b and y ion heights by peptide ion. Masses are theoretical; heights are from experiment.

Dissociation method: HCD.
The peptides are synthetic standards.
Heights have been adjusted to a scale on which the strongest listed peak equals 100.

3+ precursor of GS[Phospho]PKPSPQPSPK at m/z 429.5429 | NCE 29
147.113 6 y1
214.629 13 y4++
225.027 7 b2
244.166 71 y2
327.184 15 y6++
331.198 17 y3
366.160 2 b7++
419.227 2 y8++
428.250 100 y4
483.274 2 y9++
531.801 3 y10++
556.309 4 y5
634.260 23 b6
653.362 10 y6
740.394 1 y7
837.446 17 y8

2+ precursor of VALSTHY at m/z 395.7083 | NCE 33
171.113 37 b2
182.081 25 y1
319.140 100 y2
420.188 22 y3
507.220 43 y4
620.304 40 y5
691.341 46 y6

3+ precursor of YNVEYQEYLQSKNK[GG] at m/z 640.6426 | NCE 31
261.156 27 y1
278.114 100 b2
359.696 3 y5++
375.199 28 y2
377.182 20 b3
416.238 5 y6++
503.294 27 y3
506.225 20 b4
590.326 84 y4
626.320 3 y9++
669.288 13 b5
707.852 12 y10++
718.384 51 y5
772.373 4 y11++
797.346 8 b6
821.907 10 y12++
831.468 48 y6
878.929 4 y13++
926.389 30 b7
994.532 25 y7
1089.452 9 b8
1123.574 17 y8
1251.633 3 y9
1414.696 4 y10

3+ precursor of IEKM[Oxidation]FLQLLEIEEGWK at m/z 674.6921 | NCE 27
147.113 8 y1
243.134 21 b2
333.192 4 y2
371.229 2 b3
381.195 3 y6++
389.712 4 b6++
390.214 17 y3
453.741 30 b7++
502.258 10 y8++
510.283 33 b8++
518.264 3 b4
519.256 16 y4
558.800 3 y9++
566.825 6 b9++
622.830 4 y10++
631.347 11 b10++
648.299 33 y5
665.333 8 b5
752.410 2 b12++
761.383 57 y6
778.417 15 b6
890.425 100 y7
906.475 23 b7
954.992 6 y15++
1003.509 60 y8
1019.559 22 b8
1116.594 29 y9
1132.643 4 b9
1244.652 6 y10
1261.686 3 b10

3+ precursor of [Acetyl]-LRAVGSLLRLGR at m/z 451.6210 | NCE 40
175.119 52 y1
232.140 29 y2
251.166 3 y4++
307.708 7 y5++
312.203 34 b2
345.224 68 y3
364.250 6 y6++
383.240 23 b3
407.767 8 y7++
436.277 60 y8++
482.309 17 b4
485.811 54 y9++
504.819 13 b9++
521.330 100 y10++
539.330 48 b5
561.361 10 b10++
589.872 8 b11++
599.381 35 y11++
626.362 87 b6
739.446 42 b7
814.526 6 y7
852.530 8 b8
871.547 7 y8

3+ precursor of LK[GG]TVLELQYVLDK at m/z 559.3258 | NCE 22
147.113 4 y1
262.140 12 y2
319.181 6 y5++
335.218 7 b5++
356.229 5 b2
375.224 17 y3
383.211 15 y6++
399.740 23 b6++
439.753 32 y7++
456.282 27 b7++
457.277 3 b3
474.292 24 y4
504.274 3 y8++
520.311 16 b8++
556.345 23 b4
560.816 3 y9++
601.843 11 b9++
637.356 90 y5
651.377 6 b10++
669.429 29 b5
707.919 2 b11++
765.414 71 y6
781.943 2 y12++
798.472 100 b6
878.498 26 y7
911.556 18 b7
1007.541 9 y8
1039.615 8 b8
1202.678 1 b9

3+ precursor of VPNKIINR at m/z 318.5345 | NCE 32
175.119 90 y1
289.162 33 y2
402.246 100 y3
427.764 11 y7++
515.330 95 y4
643.425 64 y5
757.468 74 y6

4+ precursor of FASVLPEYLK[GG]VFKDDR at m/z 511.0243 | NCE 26
175.119 2 y1
219.113 11 b2
290.146 10 y2
306.145 4 b3
378.880 2 y8+++
390.206 1 y6++
405.213 10 b4
433.235 7 y9+++
508.600 97 y11+++
511.275 40 y7++
518.297 14 b5
533.268 2 y4
546.295 15 y12+++
567.817 25 y8++
608.328 4 y14+++
615.350 4 b6
632.007 2 y15+++
649.349 53 y9++
680.336 4 y5
713.870 27 y10++
744.393 14 b7
762.396 100 y11++
779.405 2 y6
818.938 13 y12++
868.473 1 y13++
907.456 2 b8

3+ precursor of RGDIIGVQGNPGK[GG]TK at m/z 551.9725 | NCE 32
147.113 9 y1
278.166 4 b5++
306.677 8 b6++
322.690 37 y5++
329.157 9 b3
356.211 8 b7++
442.241 20 b4
448.751 5 b9++
490.298 9 y3
547.320 14 y4
555.325 26 b5
612.346 100 b6
644.373 91 y5
711.415 59 b7
754.402 5 b14++
758.416 8 y6
815.437 22 y7
839.473 14 b8
896.495 14 b9
1010.538 17 b10

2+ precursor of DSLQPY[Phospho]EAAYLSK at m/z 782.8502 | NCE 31
147.113 5 y1
203.066 10 b2
234.145 14 y2
316.150 13 b3
347.229 10 y3
444.209 3 b4
510.292 13 y4
561.249 64 y9++
581.329 8 y5
652.366 8 y6
781.409 5 y7
1024.439 5 y8
1121.491 100 y9

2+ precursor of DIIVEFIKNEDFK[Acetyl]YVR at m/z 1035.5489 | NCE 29
175.119 22 y1
229.118 67 b2
274.187 5 y2
342.202 100 b3
437.251 12 y3
441.271 33 b4
570.313 42 b5
607.356 9 y4
620.820 4 y9++
677.362 3 y10++
717.382 39 b6
750.896 13 y11++
754.425 37 y5
815.417 18 y12++
830.466 10 b7
864.951 22 y13++
869.452 22 y6
921.493 11 y14++
978.035 3 y15++
998.494 18 y7
1072.604 3 b9
1112.537 76 y8
1201.646 4 b10
1240.632 82 y9
1316.673 9 b11
1353.716 37 y10
1500.785 34 y11
1629.827 23 y12
1728.896 9 y13

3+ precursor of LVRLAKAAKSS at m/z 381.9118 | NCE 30
106.050 37 y1
193.082 30 y2
232.129 13 y5++
296.177 20 y6++
321.177 43 y3
369.261 52 b3
376.761 31 b7++
392.214 35 y4
463.251 46 y5
466.288 36 y9++
476.327 55 b9++
482.345 41 b4
515.822 93 y10++
553.382 100 b5
591.346 24 y6
662.383 15 y7
681.477 30 b6
823.551 29 b8

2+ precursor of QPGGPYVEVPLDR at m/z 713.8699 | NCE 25
175.119 8 y1
226.119 2 b2
290.146 3 y2
340.162 2 b4
403.230 2 y3
500.283 100 y4
544.293 35 y9++
572.803 3 y10++
599.351 30 y5
601.314 4 y11++
649.841 13 y12++
699.346 2 b7
728.394 77 y6
827.462 54 y7
927.457 2 b9
990.525 9 y8
1087.578 14 y9
1144.600 3 y10
1201.621 12 y11